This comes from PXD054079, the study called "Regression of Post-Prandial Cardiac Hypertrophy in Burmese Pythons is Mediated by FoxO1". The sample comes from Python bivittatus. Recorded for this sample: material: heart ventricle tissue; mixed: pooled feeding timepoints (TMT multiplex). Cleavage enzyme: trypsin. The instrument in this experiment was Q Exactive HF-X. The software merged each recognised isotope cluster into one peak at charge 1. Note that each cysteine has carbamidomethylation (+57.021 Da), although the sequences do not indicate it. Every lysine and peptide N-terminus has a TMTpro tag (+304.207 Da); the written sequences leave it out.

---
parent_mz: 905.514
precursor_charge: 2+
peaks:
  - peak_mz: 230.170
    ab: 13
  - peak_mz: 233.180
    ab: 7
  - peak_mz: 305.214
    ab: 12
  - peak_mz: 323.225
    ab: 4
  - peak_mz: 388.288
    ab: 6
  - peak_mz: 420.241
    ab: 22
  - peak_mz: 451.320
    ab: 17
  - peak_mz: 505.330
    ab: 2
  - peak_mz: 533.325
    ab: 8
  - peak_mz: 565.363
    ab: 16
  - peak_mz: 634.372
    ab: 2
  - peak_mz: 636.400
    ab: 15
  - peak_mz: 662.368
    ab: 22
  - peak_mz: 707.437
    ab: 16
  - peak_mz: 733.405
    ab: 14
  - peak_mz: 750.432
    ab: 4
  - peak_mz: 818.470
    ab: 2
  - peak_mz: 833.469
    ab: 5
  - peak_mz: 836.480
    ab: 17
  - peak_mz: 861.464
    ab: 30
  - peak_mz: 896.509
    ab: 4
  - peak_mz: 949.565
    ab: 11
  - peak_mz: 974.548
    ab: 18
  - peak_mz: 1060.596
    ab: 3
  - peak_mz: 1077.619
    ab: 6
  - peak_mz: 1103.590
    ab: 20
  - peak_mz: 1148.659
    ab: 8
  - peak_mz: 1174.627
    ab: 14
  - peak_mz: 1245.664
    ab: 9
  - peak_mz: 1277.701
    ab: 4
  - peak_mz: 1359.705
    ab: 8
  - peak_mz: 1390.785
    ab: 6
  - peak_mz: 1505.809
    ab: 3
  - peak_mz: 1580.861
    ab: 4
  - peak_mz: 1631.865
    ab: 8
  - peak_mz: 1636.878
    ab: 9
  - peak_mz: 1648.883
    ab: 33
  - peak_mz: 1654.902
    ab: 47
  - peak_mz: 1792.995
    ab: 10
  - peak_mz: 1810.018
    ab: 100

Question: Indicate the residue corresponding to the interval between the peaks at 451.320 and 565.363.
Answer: The spacing of 114.043 matches asparagine (N), whose residue mass is 114.043.

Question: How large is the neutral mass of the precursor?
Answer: 1809.013 Da = 2 × (m/z − 1.00728).

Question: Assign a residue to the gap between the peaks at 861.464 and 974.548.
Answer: A gap of 113.084 fits leucine or isoleucine (L/I), residue mass 113.084.

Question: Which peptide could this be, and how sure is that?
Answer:
1. DLEAQIEAANK, 99%

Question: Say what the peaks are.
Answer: 305.214 cleaved tag | 420.241 b1 | 451.320 y1 | 505.330 a2 | 533.325 b2 | 565.363 y2 | 634.372 a3 | 636.400 y3 | 662.368 b3 | 707.437 y4 | 733.405 b4 | 818.470 y5-H2O | 833.469 a5 | 836.480 y5 | 861.464 b5 | 896.509 precursor-H2O^2 | 949.565 y6 | 974.548 b6 | 1060.596 y7-NH3 | 1077.619 y7 | 1103.590 b7 | 1148.659 y8 | 1174.627 b8 | 1245.664 b9 | 1277.701 y9 | 1359.705 b10 | 1390.785 y10 | 1810.018 precursor

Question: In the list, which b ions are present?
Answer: b1, b2, b3, b4, b5, b6, b7, b8, b9 and b10.

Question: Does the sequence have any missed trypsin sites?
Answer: Count: 0.